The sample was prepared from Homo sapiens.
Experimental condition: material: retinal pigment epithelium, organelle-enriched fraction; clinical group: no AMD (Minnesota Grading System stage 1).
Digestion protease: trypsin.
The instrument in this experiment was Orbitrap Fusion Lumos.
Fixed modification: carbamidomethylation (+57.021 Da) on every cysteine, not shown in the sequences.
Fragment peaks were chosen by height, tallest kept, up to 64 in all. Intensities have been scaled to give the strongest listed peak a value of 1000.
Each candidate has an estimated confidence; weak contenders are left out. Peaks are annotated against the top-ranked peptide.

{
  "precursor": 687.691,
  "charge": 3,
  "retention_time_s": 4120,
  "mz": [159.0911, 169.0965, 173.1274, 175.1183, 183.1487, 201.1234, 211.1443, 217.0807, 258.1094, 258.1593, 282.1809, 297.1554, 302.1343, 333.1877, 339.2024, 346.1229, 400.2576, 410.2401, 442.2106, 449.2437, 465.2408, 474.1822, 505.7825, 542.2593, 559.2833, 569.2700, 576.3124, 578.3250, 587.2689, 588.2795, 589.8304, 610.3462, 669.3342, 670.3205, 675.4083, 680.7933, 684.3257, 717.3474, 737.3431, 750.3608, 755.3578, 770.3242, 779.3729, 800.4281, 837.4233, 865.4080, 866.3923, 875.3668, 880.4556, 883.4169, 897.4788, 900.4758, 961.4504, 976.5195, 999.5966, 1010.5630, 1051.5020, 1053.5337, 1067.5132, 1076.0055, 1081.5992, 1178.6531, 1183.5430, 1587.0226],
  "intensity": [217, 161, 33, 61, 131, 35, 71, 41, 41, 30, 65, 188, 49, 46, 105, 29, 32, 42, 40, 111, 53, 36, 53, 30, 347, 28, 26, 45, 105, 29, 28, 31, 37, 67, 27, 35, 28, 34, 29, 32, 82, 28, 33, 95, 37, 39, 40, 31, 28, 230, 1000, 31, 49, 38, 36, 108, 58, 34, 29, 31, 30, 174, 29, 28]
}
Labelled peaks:
175.1183,y1 +R
880.4556,y7
1051.5020,y9 +GN
897.4788,b8
1010.5630,b9 +I
Possible identities:
1. [Gln->pyro-Glu]-QM[Oxidation]LEVILAIGNFMNKGQR [0.40]
2. M[Oxidation]AAAGPSTRASSAAAAAALSRR [0.10]
The fragments do not clearly separate these candidates.
Precursor neutral mass: 2060.051 Da